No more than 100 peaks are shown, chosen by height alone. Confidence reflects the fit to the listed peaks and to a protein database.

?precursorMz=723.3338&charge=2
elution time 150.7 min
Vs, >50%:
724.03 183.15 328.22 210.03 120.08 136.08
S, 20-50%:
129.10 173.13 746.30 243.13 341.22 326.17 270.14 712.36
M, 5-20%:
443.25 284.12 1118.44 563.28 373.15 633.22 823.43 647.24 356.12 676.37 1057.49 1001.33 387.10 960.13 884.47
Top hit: IEEDC(+57.02)VWADPIV [90%]
Formula: C64H96N14O22S | Calculated monoisotopic mass: 1444.6544 Da | Precursor error: -1.0 ppm | Matched intensity: 26% | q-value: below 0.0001 | Taxon: Caenorhabditis elegans | Precursor neutral mass: 1444.653 Da | Residues the ladder does not order: I1-E2, E3-V6, W7-A8, P10-V12
Annotated peaks: 328.22: y3+, 443.25: y4+, 243.13: b2+, 746.30: b6+, 1118.44: b9+, 284.12: ADP internal, 326.17: DPI internal, 373.15: WAD internal

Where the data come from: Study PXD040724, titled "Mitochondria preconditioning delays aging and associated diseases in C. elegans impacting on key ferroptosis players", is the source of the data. Sample from Caenorhabditis elegans. Recorded for this sample: material: whole worms; extract: tryptic digest of worm lysate. The peptides come from proteins digested with trypsin. The experiment used Q Exactive as its mass spectrometer.